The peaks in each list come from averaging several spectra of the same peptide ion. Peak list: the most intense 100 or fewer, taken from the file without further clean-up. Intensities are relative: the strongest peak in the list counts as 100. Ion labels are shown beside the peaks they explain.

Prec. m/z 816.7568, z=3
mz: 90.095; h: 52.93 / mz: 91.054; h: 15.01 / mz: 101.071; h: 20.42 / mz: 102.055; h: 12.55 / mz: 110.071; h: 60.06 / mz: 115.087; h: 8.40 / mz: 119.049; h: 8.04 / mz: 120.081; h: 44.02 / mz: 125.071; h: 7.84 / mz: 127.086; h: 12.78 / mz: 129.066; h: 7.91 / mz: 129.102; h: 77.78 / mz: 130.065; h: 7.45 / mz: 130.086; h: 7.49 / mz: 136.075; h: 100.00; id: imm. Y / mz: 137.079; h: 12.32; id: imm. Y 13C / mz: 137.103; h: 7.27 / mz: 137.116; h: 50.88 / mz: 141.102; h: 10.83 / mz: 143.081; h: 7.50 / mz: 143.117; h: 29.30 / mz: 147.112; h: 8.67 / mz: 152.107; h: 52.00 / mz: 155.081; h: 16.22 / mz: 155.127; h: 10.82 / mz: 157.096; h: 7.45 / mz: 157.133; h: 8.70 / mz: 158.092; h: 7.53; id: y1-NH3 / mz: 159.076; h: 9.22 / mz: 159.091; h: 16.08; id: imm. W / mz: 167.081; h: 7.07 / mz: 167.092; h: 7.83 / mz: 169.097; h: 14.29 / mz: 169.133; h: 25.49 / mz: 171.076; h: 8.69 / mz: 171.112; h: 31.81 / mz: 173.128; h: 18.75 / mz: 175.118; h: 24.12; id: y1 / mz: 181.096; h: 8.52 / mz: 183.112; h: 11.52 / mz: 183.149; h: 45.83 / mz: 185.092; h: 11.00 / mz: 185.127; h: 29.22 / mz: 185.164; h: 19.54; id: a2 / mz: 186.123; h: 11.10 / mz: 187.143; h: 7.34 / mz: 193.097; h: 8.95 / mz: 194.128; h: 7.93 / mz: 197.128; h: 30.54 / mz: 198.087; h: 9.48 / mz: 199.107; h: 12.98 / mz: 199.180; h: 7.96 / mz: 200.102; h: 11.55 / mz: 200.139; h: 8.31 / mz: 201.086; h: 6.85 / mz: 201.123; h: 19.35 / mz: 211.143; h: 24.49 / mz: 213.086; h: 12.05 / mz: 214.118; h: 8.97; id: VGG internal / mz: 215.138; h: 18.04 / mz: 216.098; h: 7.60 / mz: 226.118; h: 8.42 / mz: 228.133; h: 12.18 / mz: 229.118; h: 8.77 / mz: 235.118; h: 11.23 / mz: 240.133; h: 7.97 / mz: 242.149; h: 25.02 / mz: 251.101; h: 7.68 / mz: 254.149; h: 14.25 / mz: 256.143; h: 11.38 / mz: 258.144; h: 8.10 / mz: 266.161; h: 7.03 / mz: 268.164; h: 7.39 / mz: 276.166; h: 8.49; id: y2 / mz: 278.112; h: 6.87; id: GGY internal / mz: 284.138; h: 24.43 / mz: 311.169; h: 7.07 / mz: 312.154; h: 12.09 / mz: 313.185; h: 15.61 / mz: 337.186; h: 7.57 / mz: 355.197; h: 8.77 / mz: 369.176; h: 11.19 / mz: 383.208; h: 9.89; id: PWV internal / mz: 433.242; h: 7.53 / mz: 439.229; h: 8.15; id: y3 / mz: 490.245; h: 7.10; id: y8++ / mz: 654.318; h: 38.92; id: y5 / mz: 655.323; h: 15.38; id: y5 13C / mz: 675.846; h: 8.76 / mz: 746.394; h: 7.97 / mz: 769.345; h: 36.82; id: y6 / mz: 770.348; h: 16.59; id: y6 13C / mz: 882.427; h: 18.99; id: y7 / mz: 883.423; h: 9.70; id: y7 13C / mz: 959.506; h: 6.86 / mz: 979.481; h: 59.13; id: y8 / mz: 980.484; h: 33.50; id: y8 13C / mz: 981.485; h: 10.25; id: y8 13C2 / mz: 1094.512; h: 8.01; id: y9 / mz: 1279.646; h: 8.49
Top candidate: LVK(cr)PWVGGYTGKDPLDNTYTR [tentative]; LVKPWVGGYTGK(cr)DPLDNTYTR [tentative]

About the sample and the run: The biological material was derived from Escherichia coli. The experiment used HCD for fragmentation.